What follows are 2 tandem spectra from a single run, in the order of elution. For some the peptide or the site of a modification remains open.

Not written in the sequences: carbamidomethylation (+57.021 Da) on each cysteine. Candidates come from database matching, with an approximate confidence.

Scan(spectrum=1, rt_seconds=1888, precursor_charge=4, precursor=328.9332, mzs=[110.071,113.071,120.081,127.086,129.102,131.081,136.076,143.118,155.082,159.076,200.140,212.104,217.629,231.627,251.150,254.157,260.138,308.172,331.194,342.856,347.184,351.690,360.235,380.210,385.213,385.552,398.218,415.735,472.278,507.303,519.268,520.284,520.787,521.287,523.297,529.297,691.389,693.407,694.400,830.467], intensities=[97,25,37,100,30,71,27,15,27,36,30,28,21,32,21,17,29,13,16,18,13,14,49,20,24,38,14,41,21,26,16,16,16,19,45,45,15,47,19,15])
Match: TGPNLH(ox)GLFGRK
Probability: 25%
Peaks accounted for: 360.235 y3+ | 507.303 y4+ | 254.157 y4++ | 830.467 y7+ | 415.735 y7++ | 472.278 y8++ | 529.297 y9++ | 385.552 y10+++ | 159.076 b2+ | 129.102 y1-H2O+ | 520.787 y9-NH3++ | 131.081 a2+ | 127.086 int GP-CO | 155.082 int GP | 212.104 int PN | 110.071 H immonium | 120.081 F immonium | 521.287 y9-NH3++ isotope

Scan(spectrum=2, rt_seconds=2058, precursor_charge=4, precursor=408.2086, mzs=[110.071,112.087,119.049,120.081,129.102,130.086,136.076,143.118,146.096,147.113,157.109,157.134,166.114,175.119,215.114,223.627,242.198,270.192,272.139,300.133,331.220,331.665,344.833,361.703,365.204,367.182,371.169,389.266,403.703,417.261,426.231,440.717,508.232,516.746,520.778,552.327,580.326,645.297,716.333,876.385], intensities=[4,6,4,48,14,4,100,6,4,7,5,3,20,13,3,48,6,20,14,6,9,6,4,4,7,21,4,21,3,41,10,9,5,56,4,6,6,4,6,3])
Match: RLFYST(-h2o)FATDDRR
Probability: 60%
Lower-ranked matches: RLFYS(-h2o)TFATDDRR, 30%
From protein: Enoyl-CoA hydratase, mitochondrial (Echs1, Q8BH95)
Peaks accounted for (top candidate): 175.119 y1+ | 331.220 y2+ | 166.114 y2++ | 223.627 y3++ | 331.665 y5++ | 367.182 y6++ | 440.717 y7++ | 270.192 b2+ | 417.261 b3+ | 580.326 b4+ | 157.109 y1-H2O+ | 215.114 y3-NH3++ | 272.139 y4-H2O++ | 645.297 y5-NH3+ | 716.333 y6-NH3+ | 516.746 y9-H2O++ | 242.198 a2+ | 389.266 a3+ | 552.327 a4+ | 403.703 precursor-H2O++++ | 112.087 R-NH3 immonium | 120.081 F immonium | 136.076 Y immonium

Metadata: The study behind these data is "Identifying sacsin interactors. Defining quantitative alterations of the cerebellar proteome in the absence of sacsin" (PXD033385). Species listed for the study: Homo sapiens and Mus musculus. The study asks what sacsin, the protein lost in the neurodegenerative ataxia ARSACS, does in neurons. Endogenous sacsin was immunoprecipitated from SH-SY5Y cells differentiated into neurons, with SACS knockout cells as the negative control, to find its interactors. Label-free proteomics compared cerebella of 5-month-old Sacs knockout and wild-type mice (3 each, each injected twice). Recorded for this sample: strain: C57BL/6; material: cerebellum; genotype: Sacs knockout; extract: whole tissue lysate (8 M urea); method: Orbitrap Exploris 480. The protease here was trypsin. The fragmentation method was HCD.